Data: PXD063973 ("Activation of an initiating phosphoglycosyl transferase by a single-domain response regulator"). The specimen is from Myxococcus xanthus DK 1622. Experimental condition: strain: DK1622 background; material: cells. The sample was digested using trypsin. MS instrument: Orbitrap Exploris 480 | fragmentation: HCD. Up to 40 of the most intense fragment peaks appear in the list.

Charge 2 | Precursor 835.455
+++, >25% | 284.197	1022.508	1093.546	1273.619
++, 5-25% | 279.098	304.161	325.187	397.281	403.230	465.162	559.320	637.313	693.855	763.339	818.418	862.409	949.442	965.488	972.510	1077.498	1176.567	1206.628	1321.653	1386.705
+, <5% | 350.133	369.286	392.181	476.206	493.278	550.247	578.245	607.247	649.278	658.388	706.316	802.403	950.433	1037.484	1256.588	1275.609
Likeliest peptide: AVLLPVQSVGVMGDER, probability 90%
Elemental formula: C72H124N20O23S
Calculated mass: 1668.8869 Da
Backbone bonds with an ion: 11 of 15
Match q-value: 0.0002
From protein: GMP synthase [glutamine-hydrolyzing] (guaA, Q1D5W6)
Protein positions: 441-456
Peptide ends: one end was not made by the enzyme
Order not shown by the fragments: A1-L3, G13-D14, E15-R16
What each peak is:
y2: 304.161
y4: 476.206
y5: 607.247
y6: 706.316
y7: 763.339
y8: 862.409
y9: 949.442
y10: 1077.498
y11: 1176.567
y12: 1273.619
y12(2+): 637.313
y13: 1386.705
y13(2+): 693.855
b3: 284.197
b4: 397.281
y12-17: 1256.588
a4: 369.286
internal-PVQ: 325.187